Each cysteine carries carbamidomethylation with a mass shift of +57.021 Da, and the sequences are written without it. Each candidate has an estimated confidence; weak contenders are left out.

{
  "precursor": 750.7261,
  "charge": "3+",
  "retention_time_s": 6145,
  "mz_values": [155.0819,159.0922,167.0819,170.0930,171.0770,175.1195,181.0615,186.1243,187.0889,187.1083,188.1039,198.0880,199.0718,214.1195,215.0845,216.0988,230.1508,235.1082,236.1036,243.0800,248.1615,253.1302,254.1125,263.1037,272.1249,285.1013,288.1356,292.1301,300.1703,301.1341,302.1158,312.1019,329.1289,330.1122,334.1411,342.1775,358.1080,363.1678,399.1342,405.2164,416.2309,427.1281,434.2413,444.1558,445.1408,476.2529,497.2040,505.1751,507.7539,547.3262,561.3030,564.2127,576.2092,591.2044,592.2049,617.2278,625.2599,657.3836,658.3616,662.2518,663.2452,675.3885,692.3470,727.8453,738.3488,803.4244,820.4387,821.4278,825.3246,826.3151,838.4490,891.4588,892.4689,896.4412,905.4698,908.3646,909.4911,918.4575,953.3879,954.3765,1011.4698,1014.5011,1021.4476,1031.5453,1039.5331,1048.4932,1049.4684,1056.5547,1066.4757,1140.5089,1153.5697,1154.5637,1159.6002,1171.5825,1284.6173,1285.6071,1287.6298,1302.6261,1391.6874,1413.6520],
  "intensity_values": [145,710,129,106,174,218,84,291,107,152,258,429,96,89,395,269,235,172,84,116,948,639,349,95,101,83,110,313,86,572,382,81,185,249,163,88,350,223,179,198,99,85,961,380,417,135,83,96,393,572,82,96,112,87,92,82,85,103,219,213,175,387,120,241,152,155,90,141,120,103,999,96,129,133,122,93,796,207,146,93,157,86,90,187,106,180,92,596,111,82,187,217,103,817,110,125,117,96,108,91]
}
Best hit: NVQVPAHLNFGQFMLEHIR (confidence 90%)
Monoisotopic mass: 2249.1528 Da
Mass error: +1.6 ppm
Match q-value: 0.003
Measured neutral mass: 2249.156 Da
Order not shown by the fragments: N1-V2, P5-A6, H7-L8, N9-I18
Labelled peaks: 175.1195 y1, 1391.6874 y11, 821.4278 y13^2+, 905.4698 y15^2+, 214.1195 b2, 342.1775 b3, 1159.6002 b11-18, 186.1243 a2
Probable co-eluting peptide: DVGAQLDEIADSIR (2+, m/z 751.38): 272.1249 b3, 561.3030 y5, 803.4244 y7, 918.4575 y8, 1031.5453 y9

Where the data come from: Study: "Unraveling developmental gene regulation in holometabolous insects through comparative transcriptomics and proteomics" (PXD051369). Species: Bombyx mori. Proteolysis was carried out with trypsin. Which instrument and fragmentation? Orbitrap Exploris 480 and HCD.